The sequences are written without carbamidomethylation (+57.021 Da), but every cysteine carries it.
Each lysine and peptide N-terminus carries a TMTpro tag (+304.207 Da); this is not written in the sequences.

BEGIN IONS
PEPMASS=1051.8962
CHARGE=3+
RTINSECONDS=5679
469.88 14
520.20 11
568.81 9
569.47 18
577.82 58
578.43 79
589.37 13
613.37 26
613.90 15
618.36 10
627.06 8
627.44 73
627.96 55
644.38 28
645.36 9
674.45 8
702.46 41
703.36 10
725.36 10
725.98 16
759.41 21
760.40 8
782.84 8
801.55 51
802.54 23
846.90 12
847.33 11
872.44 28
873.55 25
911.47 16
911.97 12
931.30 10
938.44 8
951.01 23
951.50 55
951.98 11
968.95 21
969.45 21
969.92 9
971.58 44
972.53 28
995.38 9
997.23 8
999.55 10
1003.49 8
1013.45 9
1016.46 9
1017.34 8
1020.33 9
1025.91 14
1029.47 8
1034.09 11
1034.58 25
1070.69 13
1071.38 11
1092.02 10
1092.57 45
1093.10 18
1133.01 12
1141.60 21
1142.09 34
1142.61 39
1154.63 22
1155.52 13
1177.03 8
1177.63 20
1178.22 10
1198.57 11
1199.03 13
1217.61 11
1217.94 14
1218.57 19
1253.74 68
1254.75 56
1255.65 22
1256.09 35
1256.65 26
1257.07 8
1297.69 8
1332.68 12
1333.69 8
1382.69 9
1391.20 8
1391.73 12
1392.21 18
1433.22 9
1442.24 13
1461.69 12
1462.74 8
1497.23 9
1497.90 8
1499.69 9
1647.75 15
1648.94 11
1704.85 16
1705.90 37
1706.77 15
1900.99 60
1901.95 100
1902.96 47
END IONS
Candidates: {"LGNIVHTDVPVGGEEDFVVLDTIGTPR": 0.99}
Chemical formula: C134[13C]7H226N34[15N]2O45; Theoretical neutral mass: 3152.6678 Da; Explained intensity: 47%; Cleavages seen: 18 of 26; Species: Streptomyces formicae
Fragment ions: 469.88 b6++, 577.82 b8++, 589.37 b3, 627.44 b9++, 644.38 y6, 645.36 y6 iso1, 674.45 a4, 702.46 b4, 703.36 b4 iso1, 725.36 b11++, 759.41 y7, 760.40 y7 iso1, 801.55 b5, 802.54 b5 iso1, 846.90 b14++, 872.44 y8, 911.47 b15++, 938.44 b6, 951.01 y18++, 968.95 b16++, 971.58 y9, 972.53 y9 iso1, 1070.69 y10, 1092.02 b18++, 1142.09 b19++, 1154.63 b8, 1155.52 b8 iso1, 1177.03 y22++, 1217.61 y11, 1253.74 b9, 1254.75 b9 iso1, 1256.09 b21++, 1332.68 y12, 1333.69 y12 iso1, 1391.73 b24++, 1442.24 b25++, 1461.69 y13, 1462.74 y13 iso1, 1647.75 y15, 1648.94 y15 iso1, 1704.85 y16, 1900.99 y18

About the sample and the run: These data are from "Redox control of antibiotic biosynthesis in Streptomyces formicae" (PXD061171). This one is from Streptomyces formicae. Experimental condition: material: whole-cell biomass; medium: SFM agar; time: 5 days growth. Proteins were proteolysed with trypsin. Instrument used: Orbitrap Eclipse. Fragmentation used: CID. Fragments were measured at unit resolution, so match them within 0.5 m/z.